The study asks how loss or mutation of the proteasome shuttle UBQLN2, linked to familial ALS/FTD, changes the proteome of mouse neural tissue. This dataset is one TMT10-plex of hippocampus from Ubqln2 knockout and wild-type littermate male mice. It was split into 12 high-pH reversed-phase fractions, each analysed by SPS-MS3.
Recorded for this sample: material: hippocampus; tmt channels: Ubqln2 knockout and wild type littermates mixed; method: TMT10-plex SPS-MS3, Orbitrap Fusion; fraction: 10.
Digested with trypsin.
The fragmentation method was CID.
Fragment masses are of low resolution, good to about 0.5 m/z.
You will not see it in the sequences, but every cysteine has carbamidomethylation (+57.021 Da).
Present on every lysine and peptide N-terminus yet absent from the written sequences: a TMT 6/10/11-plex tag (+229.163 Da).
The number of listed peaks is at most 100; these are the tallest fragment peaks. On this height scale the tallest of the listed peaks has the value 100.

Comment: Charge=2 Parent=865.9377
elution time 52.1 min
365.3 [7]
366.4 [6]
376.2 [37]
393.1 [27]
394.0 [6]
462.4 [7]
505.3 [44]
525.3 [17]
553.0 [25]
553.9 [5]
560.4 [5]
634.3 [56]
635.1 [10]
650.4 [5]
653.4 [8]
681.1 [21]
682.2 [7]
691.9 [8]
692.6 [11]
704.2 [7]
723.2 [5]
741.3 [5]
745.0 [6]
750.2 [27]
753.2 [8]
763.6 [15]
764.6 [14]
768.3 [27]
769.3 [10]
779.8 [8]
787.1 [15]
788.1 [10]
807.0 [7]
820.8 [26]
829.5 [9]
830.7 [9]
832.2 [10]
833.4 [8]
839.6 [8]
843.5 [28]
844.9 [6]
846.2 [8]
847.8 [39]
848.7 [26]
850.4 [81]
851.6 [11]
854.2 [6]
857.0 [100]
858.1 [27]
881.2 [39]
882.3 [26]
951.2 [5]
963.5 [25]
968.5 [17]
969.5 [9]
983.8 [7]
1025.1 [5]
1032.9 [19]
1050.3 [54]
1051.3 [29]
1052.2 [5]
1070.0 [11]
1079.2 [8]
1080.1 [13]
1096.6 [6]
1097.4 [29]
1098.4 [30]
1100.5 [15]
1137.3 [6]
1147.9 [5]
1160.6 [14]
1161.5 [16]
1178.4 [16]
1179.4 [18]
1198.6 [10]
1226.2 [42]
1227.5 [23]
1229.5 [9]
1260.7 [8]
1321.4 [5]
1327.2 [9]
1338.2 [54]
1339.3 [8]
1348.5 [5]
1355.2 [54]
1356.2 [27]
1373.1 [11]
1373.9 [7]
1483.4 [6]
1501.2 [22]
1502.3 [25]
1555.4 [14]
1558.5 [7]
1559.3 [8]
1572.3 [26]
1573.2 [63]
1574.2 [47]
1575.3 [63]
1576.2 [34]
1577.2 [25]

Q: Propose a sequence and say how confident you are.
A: {"YCQSLSEEEK": "99%"}

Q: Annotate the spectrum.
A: 857.0 [p-H2O^2]; 850.4 [y5]; 634.3 [y3]; 1050.3 [y7]; 1338.2 [y9]; 505.3 [y2]; 1226.2 [b8]; 881.2 [b5]; 376.2 [y1]; 1097.4 [b7]; 1051.3 [y7 isotope]; 393.1 [b1]; 750.2 [b4-H2O]; 768.3 [b4]; 882.3 [b5 isotope]; 553.0 [b2]; 963.5 [y6]; 681.1 [b3]; 525.3 [a2]; 968.5 [b6]; 1178.4 [y8]; 1161.5 [y8-NH3]; 1160.6 [y8-H2O]; 851.6 [y5 isotope]; 769.3 [b4 isotope]; 635.1 [y3 isotope]; 832.2 [y5-H2O]; 969.5 [b6 isotope]; 1339.3 [y9 isotope]; 653.4 [a3]; 682.2 [b3 isotope]; 394.0 [b1 isotope]; 553.9 [b2 isotope]; 1321.4 [y9-NH3]; 951.2 [b6-NH3]

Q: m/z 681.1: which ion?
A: You are looking at b3 at m/z 681.1, which corresponds to the first 3 residues (YCQ), charge 1+.

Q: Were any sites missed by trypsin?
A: No, none.

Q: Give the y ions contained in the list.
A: y1, y2, y3, y5, y6, y7, y8 and y9.